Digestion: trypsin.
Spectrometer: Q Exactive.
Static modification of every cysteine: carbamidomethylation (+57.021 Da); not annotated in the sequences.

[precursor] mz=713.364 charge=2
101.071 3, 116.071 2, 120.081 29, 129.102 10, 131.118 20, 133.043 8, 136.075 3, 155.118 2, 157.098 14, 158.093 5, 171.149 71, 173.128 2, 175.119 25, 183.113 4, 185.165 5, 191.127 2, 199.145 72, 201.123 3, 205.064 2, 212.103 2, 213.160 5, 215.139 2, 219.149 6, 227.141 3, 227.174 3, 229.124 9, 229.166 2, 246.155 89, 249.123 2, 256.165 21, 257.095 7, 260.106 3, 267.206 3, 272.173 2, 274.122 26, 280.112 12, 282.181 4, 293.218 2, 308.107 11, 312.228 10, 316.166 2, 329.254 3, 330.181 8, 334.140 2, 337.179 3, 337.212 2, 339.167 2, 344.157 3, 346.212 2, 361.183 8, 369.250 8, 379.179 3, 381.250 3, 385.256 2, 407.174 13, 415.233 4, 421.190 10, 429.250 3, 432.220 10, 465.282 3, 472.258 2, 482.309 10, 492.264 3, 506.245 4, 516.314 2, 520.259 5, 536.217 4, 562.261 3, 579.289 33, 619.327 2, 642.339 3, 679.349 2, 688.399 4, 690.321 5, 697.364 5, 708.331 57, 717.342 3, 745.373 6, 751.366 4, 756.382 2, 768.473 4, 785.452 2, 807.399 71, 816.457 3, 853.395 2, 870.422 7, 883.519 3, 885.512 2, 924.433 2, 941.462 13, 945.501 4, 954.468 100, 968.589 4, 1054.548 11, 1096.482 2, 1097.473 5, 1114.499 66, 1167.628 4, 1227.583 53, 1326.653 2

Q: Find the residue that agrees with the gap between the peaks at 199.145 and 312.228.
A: The gap equals 113.083 and corresponds to leucine or isoleucine (L/I), which has a residue mass of 113.084.

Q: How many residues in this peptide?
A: 12 residues in total.

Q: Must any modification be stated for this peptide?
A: No, nothing to report.

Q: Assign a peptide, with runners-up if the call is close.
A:
* VVLCFVEFADAR [99%]

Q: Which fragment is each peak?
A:
- imm F, 120.081
- imm C(cam), 133.043
- y1-NH3, 158.093
- a2, 171.149
- y1, 175.119
- VL-CO internal, 185.165
- b2, 199.145
- VL internal, 213.160
- y2, 246.155
- LC internal, 274.122
- CF-CO internal, 280.112
- CF internal, 308.107
- b3, 312.228
- FAD internal, 334.140
- y3-NH3, 344.157
- y3, 361.183
- CFV internal, 407.174
- LCF internal, 421.190
- y4, 432.220
- b4, 472.258
- VLCF internal, 520.259
- CFVE internal, 536.217
- y5-NH3, 562.261
- y5, 579.289
- b5, 619.327
- y6-H2O, 690.321
- y6, 708.331
- y7, 807.399
- y8, 954.468
- y9-H2O, 1096.482
- y9-NH3, 1097.473
- y9, 1114.499
- y10, 1227.583
- y11, 1326.653